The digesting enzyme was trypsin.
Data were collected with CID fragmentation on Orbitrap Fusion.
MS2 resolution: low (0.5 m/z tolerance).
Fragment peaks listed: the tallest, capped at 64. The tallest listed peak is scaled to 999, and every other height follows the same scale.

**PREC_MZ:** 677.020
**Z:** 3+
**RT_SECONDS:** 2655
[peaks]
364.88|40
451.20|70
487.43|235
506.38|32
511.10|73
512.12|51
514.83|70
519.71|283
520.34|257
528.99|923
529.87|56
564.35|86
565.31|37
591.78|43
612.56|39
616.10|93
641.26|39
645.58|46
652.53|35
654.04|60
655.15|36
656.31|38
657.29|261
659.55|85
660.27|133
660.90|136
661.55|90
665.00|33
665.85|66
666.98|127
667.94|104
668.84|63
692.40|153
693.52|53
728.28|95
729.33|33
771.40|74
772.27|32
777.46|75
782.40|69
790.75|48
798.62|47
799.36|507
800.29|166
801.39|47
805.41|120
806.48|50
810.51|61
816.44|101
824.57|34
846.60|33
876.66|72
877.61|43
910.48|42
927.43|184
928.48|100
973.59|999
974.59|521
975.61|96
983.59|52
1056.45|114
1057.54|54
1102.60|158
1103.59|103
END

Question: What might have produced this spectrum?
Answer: RDNGGGNGAKEPALQLFER
Conf.: secure, 99%

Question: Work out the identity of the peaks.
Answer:
451.20 → y3 +FER
564.35 → y4 +L
692.40 → y5 +Q
805.41 → y6 +L
973.59 → y8 +PA
487.43 → y8^2+
1102.60 → y9 +E
616.10 → y10^2+ +K
728.28 → b8
799.36 → b9 +A
927.43 → b10 +K
1056.45 → b11 +E
528.99 → b11^2+
519.71 → b11-H2O^2+
660.27 → b14-H2O^2+
565.31 → y4 13C
693.52 → y5 13C
729.33 → b8 13C
800.29 → b9 13C
806.48 → y6 13C
928.48 → b10 13C
974.59 → y8 13C
1057.54 → b11 13C
1103.59 → y9 13C

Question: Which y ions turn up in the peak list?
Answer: y3, y4, y5, y6, y8, y9 and y10.

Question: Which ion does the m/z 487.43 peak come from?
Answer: The m/z 487.43 peak is y8^2+, meaning the last 8 residues (PALQLFER), charge 2+.

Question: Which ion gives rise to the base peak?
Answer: At m/z 973.59: y8, corresponding to the last 8 residues (PALQLFER), charge 1+.